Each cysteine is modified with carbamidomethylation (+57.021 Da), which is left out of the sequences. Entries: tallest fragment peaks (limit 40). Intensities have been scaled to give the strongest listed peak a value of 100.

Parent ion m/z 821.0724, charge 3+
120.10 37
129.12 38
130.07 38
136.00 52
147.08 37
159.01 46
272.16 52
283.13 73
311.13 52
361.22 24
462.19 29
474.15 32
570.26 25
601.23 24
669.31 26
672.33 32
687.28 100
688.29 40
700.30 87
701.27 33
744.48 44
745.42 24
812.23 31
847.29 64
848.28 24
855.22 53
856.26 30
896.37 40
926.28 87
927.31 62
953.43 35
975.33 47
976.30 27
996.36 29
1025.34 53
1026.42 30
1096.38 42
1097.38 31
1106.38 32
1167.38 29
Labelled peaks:
147.08: y1
159.01: imm(W)
361.22: y3
462.19: y4
570.26: b10++
601.23: b5
669.31: y6-H2O or b12-H2O++
687.28: y6
688.29: y6 13C
700.30: b6
701.27: b6 13C
847.29: y7
848.28: y7 13C
896.37: b8
953.43: b9
975.33: y8
976.30: y8 13C
1106.38: y9
Proposed peptide: TRVPM[+15.9949]VPVGWSEMQCPQTTIK
Reliability: 0.99
Close rivals: -
Calculated mass: 2460.1964 Da; Precursor mass error: -0.4 ppm; Explained intensity: 44%; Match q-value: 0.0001; Source protein: Csl4 (Csl4, Q9VKJ4); Position in protein: 166-186; Taxon: Drosophila melanogaster; Observed mass: 2460.195 Da

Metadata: Species listed for the study: Drosophila melanogaster and Homo sapiens. Experimental condition: strain: S2. The proteins had been digested by trypsin. Mass spectrometer used: Orbitrap Fusion. Low-resolution MS/MS; allow 0.5 m/z on fragment masses.